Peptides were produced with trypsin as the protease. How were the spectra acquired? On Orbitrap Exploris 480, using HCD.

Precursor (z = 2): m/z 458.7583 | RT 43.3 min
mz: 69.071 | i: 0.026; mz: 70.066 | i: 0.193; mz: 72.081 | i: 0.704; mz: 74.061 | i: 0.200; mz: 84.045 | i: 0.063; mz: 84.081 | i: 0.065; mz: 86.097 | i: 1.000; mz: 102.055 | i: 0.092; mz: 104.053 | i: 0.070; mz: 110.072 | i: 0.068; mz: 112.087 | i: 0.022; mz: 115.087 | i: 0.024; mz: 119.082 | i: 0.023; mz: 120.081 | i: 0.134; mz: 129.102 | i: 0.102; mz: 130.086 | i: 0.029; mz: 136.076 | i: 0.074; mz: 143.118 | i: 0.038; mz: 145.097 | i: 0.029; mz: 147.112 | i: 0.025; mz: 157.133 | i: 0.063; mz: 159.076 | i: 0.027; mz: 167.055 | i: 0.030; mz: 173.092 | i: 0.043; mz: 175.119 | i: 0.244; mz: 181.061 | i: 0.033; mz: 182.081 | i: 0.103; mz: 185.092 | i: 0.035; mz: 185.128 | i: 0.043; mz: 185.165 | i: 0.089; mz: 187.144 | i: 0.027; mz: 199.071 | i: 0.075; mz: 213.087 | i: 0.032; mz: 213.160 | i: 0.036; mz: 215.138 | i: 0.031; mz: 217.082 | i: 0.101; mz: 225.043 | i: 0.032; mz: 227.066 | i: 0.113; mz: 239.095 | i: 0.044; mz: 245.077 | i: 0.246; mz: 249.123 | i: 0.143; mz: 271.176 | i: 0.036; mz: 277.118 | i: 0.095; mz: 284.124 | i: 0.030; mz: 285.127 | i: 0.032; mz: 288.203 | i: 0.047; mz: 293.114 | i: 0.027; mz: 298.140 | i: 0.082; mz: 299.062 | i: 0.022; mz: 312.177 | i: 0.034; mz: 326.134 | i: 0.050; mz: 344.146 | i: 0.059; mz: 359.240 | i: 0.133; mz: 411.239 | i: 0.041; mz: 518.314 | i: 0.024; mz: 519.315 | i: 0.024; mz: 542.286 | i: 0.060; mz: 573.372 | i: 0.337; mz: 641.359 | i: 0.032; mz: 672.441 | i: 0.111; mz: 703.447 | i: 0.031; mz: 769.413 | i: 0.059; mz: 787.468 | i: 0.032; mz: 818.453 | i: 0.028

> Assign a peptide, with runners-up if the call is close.
EDVITALR
P(correct): 0.99
Other contenders: nothing close

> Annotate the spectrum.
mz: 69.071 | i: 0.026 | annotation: ?; mz: 70.066 | i: 0.193 | annotation: ?; mz: 72.081 | i: 0.704 | annotation: V immonium; mz: 74.061 | i: 0.200 | annotation: T immonium; mz: 84.045 | i: 0.063 | annotation: E-H2O immonium; mz: 84.081 | i: 0.065 | annotation: ?; mz: 86.097 | i: 1.000 | annotation: L/I immonium; mz: 102.055 | i: 0.092 | annotation: a1; mz: 104.053 | i: 0.070 | annotation: ?; mz: 110.072 | i: 0.068 | annotation: ?; mz: 112.087 | i: 0.022 | annotation: R-NH3 immonium; mz: 115.087 | i: 0.024 | annotation: ?; mz: 119.082 | i: 0.023 | annotation: ?; mz: 120.081 | i: 0.134 | annotation: ?; mz: 129.102 | i: 0.102 | annotation: ?; mz: 130.086 | i: 0.029 | annotation: ?; mz: 136.076 | i: 0.074 | annotation: ?; mz: 143.118 | i: 0.038 | annotation: ?; mz: 145.097 | i: 0.029 | annotation: internal TA-CO; mz: 147.112 | i: 0.025 | annotation: ?; mz: 157.133 | i: 0.063 | annotation: internal AL-CO; mz: 159.076 | i: 0.027 | annotation: ?; mz: 167.055 | i: 0.030 | annotation: ?; mz: 173.092 | i: 0.043 | annotation: internal TA; mz: 175.119 | i: 0.244 | annotation: y1; mz: 181.061 | i: 0.033 | annotation: ?; mz: 182.081 | i: 0.103 | annotation: ?; mz: 185.092 | i: 0.035 | annotation: ?; mz: 185.128 | i: 0.043 | annotation: internal AL; mz: 185.165 | i: 0.089 | annotation: internal VI-CO; mz: 187.144 | i: 0.027 | annotation: internal IT-CO; mz: 199.071 | i: 0.075 | annotation: ?; mz: 213.087 | i: 0.032 | annotation: ?; mz: 213.160 | i: 0.036 | annotation: internal VI; mz: 215.138 | i: 0.031 | annotation: internal IT; mz: 217.082 | i: 0.101 | annotation: a2; mz: 225.043 | i: 0.032 | annotation: ?; mz: 227.066 | i: 0.113 | annotation: b2-H2O; mz: 239.095 | i: 0.044 | annotation: ?; mz: 245.077 | i: 0.246 | annotation: b2; mz: 249.123 | i: 0.143 | annotation: ?; mz: 271.176 | i: 0.036 | annotation: y2-NH3; mz: 277.118 | i: 0.095 | annotation: ?; mz: 284.124 | i: 0.030 | annotation: ?; mz: 285.127 | i: 0.032 | annotation: ?; mz: 288.203 | i: 0.047 | annotation: y2; mz: 293.114 | i: 0.027 | annotation: ?; mz: 298.140 | i: 0.082 | annotation: ?; mz: 299.062 | i: 0.022 | annotation: ?; mz: 312.177 | i: 0.034 | annotation: ?; mz: 326.134 | i: 0.050 | annotation: b3-H2O; mz: 344.146 | i: 0.059 | annotation: b3; mz: 359.240 | i: 0.133 | annotation: y3; mz: 411.239 | i: 0.041 | annotation: ?; mz: 518.314 | i: 0.024 | annotation: ?; mz: 519.315 | i: 0.024 | annotation: ?; mz: 542.286 | i: 0.060 | annotation: ?; mz: 573.372 | i: 0.337 | annotation: y5; mz: 641.359 | i: 0.032 | annotation: ?; mz: 672.441 | i: 0.111 | annotation: y6; mz: 703.447 | i: 0.031 | annotation: ?; mz: 769.413 | i: 0.059 | annotation: ?; mz: 787.468 | i: 0.032 | annotation: y7; mz: 818.453 | i: 0.028 | annotation: ?

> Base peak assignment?
mz=86.097; ion=L/I immonium; description=the immonium ion of leucine or isoleucine

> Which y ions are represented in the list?
y1, y2, y3, y5, y6 and y7.